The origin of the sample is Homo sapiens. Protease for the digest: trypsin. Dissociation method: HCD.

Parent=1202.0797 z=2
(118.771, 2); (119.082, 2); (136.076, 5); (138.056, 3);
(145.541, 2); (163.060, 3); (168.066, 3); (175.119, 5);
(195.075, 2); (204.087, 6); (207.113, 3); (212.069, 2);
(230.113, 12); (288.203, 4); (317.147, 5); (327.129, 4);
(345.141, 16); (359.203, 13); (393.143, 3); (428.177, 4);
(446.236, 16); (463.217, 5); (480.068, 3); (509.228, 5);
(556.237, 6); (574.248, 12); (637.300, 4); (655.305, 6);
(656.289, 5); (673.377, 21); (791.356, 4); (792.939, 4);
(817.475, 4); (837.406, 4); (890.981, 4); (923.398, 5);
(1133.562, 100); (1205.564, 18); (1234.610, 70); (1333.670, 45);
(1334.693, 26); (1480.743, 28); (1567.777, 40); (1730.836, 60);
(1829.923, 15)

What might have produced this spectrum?
  TQSEQVYSFVTPTFDQVSPSR, probability 0.99

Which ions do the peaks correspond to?
| m/z | ion |
|---|---|
| 1133.562 | y10 |
| 1234.610 | y11 |
| 1730.836 | y15 |
| 1333.670 | y12 |
| 1567.777 | y14 |
| 1480.743 | y13 |
| 446.236 | y4 |
| 345.141 | int. QSE |
| 1829.923 | y16 |
| 359.203 | y3 |
| 230.113 | b2 |
| 574.248 | b5 |
| 655.305 | b6-H2O |
| 556.237 | b5-H2O |
| 656.289 | b6-NH3 |
| 136.076 | immonium Y |
| 923.398 | b8 |
| 317.147 | b3 |
| 175.119 | y1 |
| 327.129 | int. QSE-H2O |
| 428.177 | b4-H2O |

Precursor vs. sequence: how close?
A theoretical m/z of 1202.0768 puts the error at +2.4 ppm.

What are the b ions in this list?
b2, b3, b5 and b8.